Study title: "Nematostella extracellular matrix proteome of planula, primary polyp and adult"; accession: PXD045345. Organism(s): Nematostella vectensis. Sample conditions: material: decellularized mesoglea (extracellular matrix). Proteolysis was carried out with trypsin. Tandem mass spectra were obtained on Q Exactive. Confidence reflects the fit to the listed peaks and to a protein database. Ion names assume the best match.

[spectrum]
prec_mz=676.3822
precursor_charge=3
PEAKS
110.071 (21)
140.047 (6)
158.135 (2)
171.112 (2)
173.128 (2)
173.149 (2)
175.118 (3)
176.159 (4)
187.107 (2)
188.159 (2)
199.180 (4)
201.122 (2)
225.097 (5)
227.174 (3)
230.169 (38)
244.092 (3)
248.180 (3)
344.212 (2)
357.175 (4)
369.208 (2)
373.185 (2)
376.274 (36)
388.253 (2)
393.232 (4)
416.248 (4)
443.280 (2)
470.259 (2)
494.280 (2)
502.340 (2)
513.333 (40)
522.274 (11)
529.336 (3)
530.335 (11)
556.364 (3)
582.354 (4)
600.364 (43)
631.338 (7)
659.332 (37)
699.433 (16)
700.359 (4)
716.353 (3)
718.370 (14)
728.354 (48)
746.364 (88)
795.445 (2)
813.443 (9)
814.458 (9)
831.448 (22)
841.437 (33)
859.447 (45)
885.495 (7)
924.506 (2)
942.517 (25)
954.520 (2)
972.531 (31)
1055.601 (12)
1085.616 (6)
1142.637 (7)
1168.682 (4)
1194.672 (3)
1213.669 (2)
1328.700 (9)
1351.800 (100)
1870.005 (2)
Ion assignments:
- 376.274: y1
- 513.333: y2
- 600.364: y3
- 699.433: y4
- 814.458: y5
- 885.495: y6
- 942.517: y7
- 1055.601: y8
- 1168.682: y9
- 393.232: b1
- 522.274: b2
- 659.332: b3
- 746.364: b4
- 859.447: b5
- 972.531: b6
- 1085.616: b7
- 1142.637: b8
- 1213.669: b9
- 1328.700: b10
- 582.354: y3-H2O
- 924.506: y7-H2O
- 728.354: b4-H2O
- 841.437: b5-H2O
- 954.520: b6-H2O
- 494.280: a2
- 631.338: a3
- 718.370: a4
- 831.448: a5
- 171.112: internal LG
- 173.128: internal SI-CO
- 187.107: internal VS
- 199.180: internal IL-CO
- 201.122: internal SI
- 225.097: internal HS
- 227.174: internal IL
- 244.092: internal GAD
- 357.175: internal LGAD
- 110.071: immonium H
- 230.169: whole tag
Match: [TMT6plex]-YEHSILLGADVSHK[TMT6plex]
Confidence in the match: confident, 99%
Mods: a TMT 6/10/11-plex tag on the N-terminus and a TMT 6/10/11-plex tag on K14 | Order not fixed by the main ion series: none